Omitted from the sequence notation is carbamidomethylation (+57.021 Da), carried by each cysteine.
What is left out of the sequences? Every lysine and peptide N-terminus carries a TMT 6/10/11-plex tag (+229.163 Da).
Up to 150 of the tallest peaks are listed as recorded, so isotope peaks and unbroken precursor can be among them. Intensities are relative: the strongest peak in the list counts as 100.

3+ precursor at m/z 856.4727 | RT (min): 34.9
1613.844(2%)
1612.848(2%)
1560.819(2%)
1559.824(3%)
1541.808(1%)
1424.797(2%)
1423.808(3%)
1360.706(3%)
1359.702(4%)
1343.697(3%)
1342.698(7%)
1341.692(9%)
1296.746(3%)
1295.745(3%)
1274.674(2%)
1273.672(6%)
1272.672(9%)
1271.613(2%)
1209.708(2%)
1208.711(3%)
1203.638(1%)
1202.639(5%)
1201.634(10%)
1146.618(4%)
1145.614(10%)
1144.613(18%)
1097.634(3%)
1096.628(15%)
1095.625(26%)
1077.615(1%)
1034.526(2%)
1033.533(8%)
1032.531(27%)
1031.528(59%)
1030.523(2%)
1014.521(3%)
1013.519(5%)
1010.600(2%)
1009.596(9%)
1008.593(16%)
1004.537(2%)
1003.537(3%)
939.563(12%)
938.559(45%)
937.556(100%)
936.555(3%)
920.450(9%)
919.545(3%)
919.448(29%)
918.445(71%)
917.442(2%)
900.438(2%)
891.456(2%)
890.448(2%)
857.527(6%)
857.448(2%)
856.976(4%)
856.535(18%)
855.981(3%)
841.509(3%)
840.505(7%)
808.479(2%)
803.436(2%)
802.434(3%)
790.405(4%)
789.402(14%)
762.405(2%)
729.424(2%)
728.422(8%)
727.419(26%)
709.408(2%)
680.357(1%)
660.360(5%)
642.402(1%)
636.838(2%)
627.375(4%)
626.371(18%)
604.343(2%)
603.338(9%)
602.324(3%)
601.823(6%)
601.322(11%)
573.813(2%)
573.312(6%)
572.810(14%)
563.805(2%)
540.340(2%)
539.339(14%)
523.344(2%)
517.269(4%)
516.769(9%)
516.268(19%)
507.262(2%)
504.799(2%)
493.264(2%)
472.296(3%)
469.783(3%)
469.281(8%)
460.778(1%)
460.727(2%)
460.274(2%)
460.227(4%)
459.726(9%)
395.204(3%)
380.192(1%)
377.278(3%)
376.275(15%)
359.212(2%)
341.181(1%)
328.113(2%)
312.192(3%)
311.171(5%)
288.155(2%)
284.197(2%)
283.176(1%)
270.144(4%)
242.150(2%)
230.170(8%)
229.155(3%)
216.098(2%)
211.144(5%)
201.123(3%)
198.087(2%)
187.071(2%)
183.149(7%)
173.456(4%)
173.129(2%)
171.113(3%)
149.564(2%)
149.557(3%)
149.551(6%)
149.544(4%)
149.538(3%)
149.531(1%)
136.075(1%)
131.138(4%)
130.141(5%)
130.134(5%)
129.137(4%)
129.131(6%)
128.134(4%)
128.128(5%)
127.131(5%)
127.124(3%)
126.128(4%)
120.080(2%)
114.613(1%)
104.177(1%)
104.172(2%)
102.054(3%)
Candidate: ELMGEEILGASLSAPLTSYK - 0.99
PTMs: only the fixed ones | Chemical formula: C109[13C]8H193N23[15N]2O36S | Theoretical neutral mass: 2566.3970 Da | Protein: Leucine--tRNA ligase, cytoplasmic (LARS1, Q9P2J5) | Residues: 351-370 | Organism: Homo sapiens
Explained peaks:
y1: 376.275
y2: 539.339
y3: 626.371
y4: 727.419
y5: 840.505
y6: 937.556
y6++: 469.281
y7: 1008.593
y7++: 504.799
y8: 1095.625
y9: 1208.711
y10: 1295.745
y12: 1423.808
b1: 359.212
b2: 472.296
b3: 603.338
b4: 660.360
b5: 789.402
b6: 918.445
b7: 1031.528
b8: 1144.613
b9: 1201.634
b10: 1272.672
b11: 1359.702
b13: 1559.824
y4-H2O: 709.408
y6-H2O: 919.545
y6-H2O++: 460.274
y8-H2O: 1077.615
b6-H2O: 900.438
b7-H2O: 1013.519
b11-H2O: 1341.692
b13-H2O: 1541.808
b14-H2O: 1612.848
a6: 890.448
a7: 1003.537
internal-LG: 171.113
internal-SL-CO: 173.129
internal-PL-CO: 183.149
internal-GE: 187.071
internal-GAS-H2O: 198.087
internal-SL: 201.123
internal-PL: 211.144
internal-GAS: 216.098
internal-LGA: 242.150
internal-SLS-H2O: 270.144
internal-ILG: 284.197
internal-SLS: 288.155
internal-PLT: 312.192
Imm-E: 102.054
Imm-Y: 136.075
intact tag: 230.170
reporter ion: 126.128
reporter ion: 127.124
reporter ion: 127.131
reporter ion: 128.128
reporter ion: 128.134
reporter ion: 129.131
reporter ion: 129.137
reporter ion: 130.134
reporter ion: 130.141
reporter ion: 131.138
y1 M+1: 377.278
y6-H2O++ M+1: 460.778
y6++ M+1: 469.783
y2 M+1: 540.340
b3 M+1: 604.343
y3 M+1: 627.375
y4 M+1: 728.422
y4 M+2: 729.424
b5 M+1: 790.405
y5 M+1: 841.509
a6 M+1: 891.456
b6 M+1: 919.448
b6 M+2: 920.450
y6 M+1: 938.559
y6 M+2: 939.563
a7 M+1: 1004.537
y7 M+1: 1009.596
y7 M+2: 1010.600
b7-H2O M+1: 1014.521
b7 M+1: 1032.531
b7 M+2: 1033.533
y8 M+1: 1096.628
y8 M+2: 1097.634
b8 M+1: 1145.614
b8 M+2: 1146.618
b9 M+1: 1202.639
b9 M+2: 1203.638
y9 M+1: 1209.708
b10 M+1: 1273.672
b10 M+2: 1274.674
y10 M+1: 1296.746
b11-H2O M+1: 1342.698
b11-H2O M+2: 1343.697
b11 M+1: 1360.706
b13 M+1: 1560.819
b14-H2O M+1: 1613.844

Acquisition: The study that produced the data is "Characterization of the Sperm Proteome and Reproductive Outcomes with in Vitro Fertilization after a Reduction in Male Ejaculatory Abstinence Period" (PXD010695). Taxon: Homo sapiens. Enzyme used for proteolysis: trypsin. Which instrument and fragmentation? Orbitrap Fusion and HCD.